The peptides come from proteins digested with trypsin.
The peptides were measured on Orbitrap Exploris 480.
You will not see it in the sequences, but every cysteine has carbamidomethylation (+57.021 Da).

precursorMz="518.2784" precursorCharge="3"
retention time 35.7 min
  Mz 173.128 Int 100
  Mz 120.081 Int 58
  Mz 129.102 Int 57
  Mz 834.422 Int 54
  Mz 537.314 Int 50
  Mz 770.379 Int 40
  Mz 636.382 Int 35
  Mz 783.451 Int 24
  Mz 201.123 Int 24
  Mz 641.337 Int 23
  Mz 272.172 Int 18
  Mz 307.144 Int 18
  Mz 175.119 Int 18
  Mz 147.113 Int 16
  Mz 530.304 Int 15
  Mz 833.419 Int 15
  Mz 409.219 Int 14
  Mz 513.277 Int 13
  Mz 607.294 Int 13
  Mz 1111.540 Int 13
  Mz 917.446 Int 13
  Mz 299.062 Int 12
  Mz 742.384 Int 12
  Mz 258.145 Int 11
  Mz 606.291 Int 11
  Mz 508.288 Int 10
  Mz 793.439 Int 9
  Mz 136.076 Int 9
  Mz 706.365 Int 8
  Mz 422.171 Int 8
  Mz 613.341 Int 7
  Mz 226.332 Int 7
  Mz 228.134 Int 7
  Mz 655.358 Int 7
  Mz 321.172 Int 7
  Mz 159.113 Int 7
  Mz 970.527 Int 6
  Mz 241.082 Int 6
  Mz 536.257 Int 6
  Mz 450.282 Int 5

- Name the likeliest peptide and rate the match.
  LRENQEFVSFRK
Estimated confidence: 99%

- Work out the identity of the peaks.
  120.081 imm(F)
129.102 y1-H2O
147.113 y1
321.172 b5++
450.282 y3
513.277 b4
537.314 y4
613.341 a5
636.382 y5
641.337 b5
742.384 a6
770.379 b6
783.451 y6
917.446 b7

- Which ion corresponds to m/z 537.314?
  Identity of m/z 537.314: y4 - the last 4 residues (SFRK), charge 1+.

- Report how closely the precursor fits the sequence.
  Calculated m/z: 518.2792; error: -1.5 ppm.